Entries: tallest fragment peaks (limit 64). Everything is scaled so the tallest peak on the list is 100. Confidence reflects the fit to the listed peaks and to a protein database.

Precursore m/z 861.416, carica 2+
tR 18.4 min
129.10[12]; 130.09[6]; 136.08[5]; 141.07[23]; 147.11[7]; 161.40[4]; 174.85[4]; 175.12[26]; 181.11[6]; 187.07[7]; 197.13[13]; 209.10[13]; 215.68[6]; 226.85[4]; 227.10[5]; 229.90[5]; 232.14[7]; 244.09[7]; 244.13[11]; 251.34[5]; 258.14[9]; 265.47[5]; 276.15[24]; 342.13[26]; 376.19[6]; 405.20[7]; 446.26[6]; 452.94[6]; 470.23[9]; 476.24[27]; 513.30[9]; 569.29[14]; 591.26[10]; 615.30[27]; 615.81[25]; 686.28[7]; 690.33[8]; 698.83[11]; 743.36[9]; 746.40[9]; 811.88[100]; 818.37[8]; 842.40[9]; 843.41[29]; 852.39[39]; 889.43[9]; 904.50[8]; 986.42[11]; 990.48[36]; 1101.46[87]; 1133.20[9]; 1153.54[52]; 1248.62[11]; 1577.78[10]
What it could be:
* VPEDKYTAQVDAEEK: almost certain
PTMs: none; Calculated mass: 1720.8156 Da; Intensity explained: 48%; Bonds covered: 12 of 14; Species: Homo sapiens; Neutral mass: 1720.817 Da; Order not shown by the fragments: D4-K5, A8-Q9
Ions assigned:
  811.88 y14^2
  1153.54 y10
  990.48 y9
  476.24 y4
  342.13 int(PED)
  276.15 y2
  569.29 b5
  197.13 b2
  129.10 y1-18
  698.83 y12^2
  244.13 int(DK)
  591.26 y5
  258.14 y2-18
  470.23 int(PEDK)
  889.43 y8
  690.33 y6
  147.11 y1
  187.07 int(DA)
  405.20 y3
  130.09 y1-17
  227.10 int(PE)
  136.08 imm. Y

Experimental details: The sample was taken from Homo sapiens. Sample conditions: run type: fraction series; strain: Hep3B; material: cells; health: hepatocellular carcinoma; method: Q Exactive, data-dependent LC-MS/MS; fraction: fraction 15. The technique used to fragment the peptides was HCD.